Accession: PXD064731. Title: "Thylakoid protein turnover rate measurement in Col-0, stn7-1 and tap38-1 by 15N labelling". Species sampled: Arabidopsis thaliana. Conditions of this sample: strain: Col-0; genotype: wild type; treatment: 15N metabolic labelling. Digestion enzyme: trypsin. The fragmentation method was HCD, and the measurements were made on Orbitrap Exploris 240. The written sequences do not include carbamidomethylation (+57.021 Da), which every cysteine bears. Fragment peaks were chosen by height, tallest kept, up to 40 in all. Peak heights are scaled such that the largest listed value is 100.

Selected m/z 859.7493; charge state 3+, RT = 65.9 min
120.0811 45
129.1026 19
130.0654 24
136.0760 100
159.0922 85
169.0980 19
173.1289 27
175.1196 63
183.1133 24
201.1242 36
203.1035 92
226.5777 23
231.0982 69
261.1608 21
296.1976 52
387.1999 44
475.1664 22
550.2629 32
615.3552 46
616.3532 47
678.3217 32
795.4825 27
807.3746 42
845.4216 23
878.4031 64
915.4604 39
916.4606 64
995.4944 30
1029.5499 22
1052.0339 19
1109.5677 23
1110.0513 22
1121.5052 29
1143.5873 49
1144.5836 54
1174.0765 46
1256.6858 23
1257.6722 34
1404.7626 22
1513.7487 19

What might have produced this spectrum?
  TEEDILLREELDGWAEQYPDR 99%

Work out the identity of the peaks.
Y immonium = 136.0760, W immonium = 159.0922, y1 = 175.1196, a2 = 203.1035, b2 = 231.0982, y3 = 387.1999, b4 = 475.1664, y4 = 550.2629, y5 = 678.3217, y6 = 807.3746, y7 = 878.4031, y16++ = 995.4944, y17++ = 1052.0339, y9 = 1121.5052, y19++ = 1174.0765, b13 = 1513.7487

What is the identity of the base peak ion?
The m/z 136.0760 peak is Y immonium, meaning the immonium ion of tyrosine.

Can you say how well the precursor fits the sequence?
+8.9 ppm, based on a calculated m/z of 859.7416.